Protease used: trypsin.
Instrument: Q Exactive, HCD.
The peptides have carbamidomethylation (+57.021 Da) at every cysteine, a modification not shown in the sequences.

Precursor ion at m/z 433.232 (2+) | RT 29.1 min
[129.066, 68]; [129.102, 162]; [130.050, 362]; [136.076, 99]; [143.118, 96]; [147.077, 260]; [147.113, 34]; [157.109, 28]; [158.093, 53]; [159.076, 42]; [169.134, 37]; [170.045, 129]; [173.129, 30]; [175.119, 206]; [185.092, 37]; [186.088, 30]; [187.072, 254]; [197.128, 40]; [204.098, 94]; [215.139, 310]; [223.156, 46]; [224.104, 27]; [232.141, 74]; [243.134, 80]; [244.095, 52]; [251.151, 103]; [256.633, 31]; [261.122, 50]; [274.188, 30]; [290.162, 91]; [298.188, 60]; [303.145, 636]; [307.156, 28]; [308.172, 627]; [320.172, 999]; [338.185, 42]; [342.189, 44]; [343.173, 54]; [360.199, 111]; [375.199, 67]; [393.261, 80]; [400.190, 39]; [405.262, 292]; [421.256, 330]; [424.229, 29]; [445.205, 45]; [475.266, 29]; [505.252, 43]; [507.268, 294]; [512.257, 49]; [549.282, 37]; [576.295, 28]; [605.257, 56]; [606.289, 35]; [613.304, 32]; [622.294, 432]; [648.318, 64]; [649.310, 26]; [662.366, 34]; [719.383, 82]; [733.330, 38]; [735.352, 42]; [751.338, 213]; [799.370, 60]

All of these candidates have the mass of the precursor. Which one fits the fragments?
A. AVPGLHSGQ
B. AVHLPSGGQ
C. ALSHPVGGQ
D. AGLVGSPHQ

Answer: B
The number of matched b and y ions is 5 for A, 9 for B, 6 for C and 4 for D.

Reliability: 98%
Ion assignments:
147.077	y1
204.098	y2
261.122	y3
445.205	y5
308.172	b3
421.256	b4
662.366	b7
719.383	b8
360.199	b8 2+
129.066	y1-H2O
130.050	y1-NH3
186.088	y2-H2O
187.072	y2-NH3
244.095	y3-NH3
290.162	b3-H2O
143.118	a2
393.261	a4
424.229	p-H2O 2+